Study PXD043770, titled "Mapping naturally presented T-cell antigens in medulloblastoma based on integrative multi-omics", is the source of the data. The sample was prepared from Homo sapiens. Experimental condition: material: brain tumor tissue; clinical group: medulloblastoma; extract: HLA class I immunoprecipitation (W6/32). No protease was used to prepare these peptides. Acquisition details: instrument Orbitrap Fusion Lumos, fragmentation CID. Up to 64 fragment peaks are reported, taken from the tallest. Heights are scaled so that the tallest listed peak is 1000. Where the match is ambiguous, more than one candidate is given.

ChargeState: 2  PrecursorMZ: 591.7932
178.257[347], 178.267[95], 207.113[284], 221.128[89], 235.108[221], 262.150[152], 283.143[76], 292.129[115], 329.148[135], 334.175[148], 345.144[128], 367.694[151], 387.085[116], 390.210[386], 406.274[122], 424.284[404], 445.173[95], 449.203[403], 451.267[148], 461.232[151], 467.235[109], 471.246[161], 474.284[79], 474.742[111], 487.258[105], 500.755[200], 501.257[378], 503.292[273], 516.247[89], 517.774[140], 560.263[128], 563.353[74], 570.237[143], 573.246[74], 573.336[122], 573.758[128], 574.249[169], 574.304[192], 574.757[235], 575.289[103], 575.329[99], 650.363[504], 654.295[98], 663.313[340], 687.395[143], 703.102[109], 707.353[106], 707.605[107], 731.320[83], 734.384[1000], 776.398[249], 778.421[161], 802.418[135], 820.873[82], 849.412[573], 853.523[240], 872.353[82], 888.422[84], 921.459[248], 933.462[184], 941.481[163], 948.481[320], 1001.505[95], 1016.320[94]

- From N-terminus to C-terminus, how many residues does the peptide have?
  It contains 10 residues.

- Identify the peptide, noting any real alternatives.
  #1 SFVDPGERLY, 0.99

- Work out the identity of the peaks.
  a2: 207.11
b2: 235.11
b3: 334.18
y6^2: 367.69
b4: 449.20
y3: 451.27
y8^2: 474.74
b9^2: 501.26
y6: 734.38
y7: 849.41
b8: 888.42
y8: 948.48
b9: 1001.51